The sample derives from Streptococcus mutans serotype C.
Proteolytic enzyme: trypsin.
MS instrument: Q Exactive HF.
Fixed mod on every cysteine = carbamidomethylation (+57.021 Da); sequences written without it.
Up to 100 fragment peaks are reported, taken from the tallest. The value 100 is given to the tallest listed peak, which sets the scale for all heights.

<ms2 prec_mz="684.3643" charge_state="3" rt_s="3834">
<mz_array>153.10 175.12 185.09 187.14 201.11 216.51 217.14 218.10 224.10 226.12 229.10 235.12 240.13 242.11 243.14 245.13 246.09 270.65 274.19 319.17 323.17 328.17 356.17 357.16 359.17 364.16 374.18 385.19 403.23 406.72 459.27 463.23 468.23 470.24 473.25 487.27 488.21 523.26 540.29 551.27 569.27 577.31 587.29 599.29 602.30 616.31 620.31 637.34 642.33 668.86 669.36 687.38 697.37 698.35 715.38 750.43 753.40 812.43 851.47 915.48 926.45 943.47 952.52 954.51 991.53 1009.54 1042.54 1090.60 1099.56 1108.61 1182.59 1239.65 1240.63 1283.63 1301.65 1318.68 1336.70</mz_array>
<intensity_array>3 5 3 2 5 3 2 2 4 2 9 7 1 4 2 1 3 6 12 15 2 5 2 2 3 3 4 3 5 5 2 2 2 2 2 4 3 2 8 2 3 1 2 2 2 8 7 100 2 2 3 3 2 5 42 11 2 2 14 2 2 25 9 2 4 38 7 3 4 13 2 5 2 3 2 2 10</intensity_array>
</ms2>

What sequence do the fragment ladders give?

Precursor m/z 684.3643, charge 3+, neutral mass 2050.071 Da.

y ions: C-terminus first, starting mass water plus a proton (19.018):
y1 175.12: +156.10 = R
y2 274.19: +99.07 = V
y3 403.23: +129.04 = E
y4 540.29: +137.06 = H
y5 637.34: +97.05 = P
y6 750.43: +113.09 = L/I
y7 851.47: +101.04 = T
y8 952.52: +101.05 = T
y9 1009.54: +57.02 = G
y10 1108.61: +99.07 = V
y11 1239.65: +131.04 = M
y12 1336.70: +97.05 = P
From the final y ion to the full peptide (MH+): 714.38 = a stretch that the mass alone does not identify

b ions in order from the N-terminus, measured from a proton (1.007):
b ion 487.27: +486.26 = a stretch that the mass alone does not identify
b ion 616.31: +129.04 = E
b ion 715.38: +99.07 = V
b ion 812.43: +97.05 = P
b ion 943.47: +131.04 = M
b ion 1042.54: +99.07 = V
b ion 1099.56: +57.02 = G
b ion 1301.65: +202.09 = a gap (could be A + M, or T + T, in either order)

Together the steps give [gap 486.26]EVPMVGTTLPHEVR, with each open stretch written as its mass. I and L are not distinguished.

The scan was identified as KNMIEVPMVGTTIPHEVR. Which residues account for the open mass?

Gap 486.26 -> KNMI (486.262)
Its calculated mass is 2050.070 Da, and the precursor gives 2050.071.

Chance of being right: 99%
Peak identities:
y1: 175.12
int. PM-CO: 201.11
int. MI-CO: 217.14
int. NM-CO: 218.10
b2-NH3: 226.12
int. PM: 229.10
int. PH: 235.12
int. MI: 245.13
int. NM: 246.09
y4++: 270.65
y2: 274.19
y5++: 319.17
int. VPM: 328.17
b3-H2O: 356.17
b3-NH3: 357.16
int. NMI: 359.17
int. PHE: 364.16
int. PMVG: 385.19
y3: 403.23
b7++: 406.72
a4: 459.27
int. PHEV: 463.23
b4-NH3: 470.24
int. MIEV: 473.25
b4: 487.27
y4-NH3: 523.26
y4: 540.29
int. PMVGTT: 587.29
b5-NH3: 599.29
b5: 616.31
y5-NH3: 620.31
y5: 637.34
b12-H2O++: 642.33
y12++: 668.86
y12++ 13C: 669.36
a6: 687.38
b6-H2O: 697.37
b6-NH3: 698.35
b6: 715.38
y6: 750.43
b7: 812.43
y7: 851.47
a8: 915.48
b8-NH3: 926.45
b8: 943.47
y8: 952.52
y9-H2O: 991.53
y9: 1009.54
b9: 1042.54
y10-H2O: 1090.60
b10: 1099.56
y10: 1108.61
b11-H2O: 1182.59
y11: 1239.65
b12: 1301.65
y12: 1336.70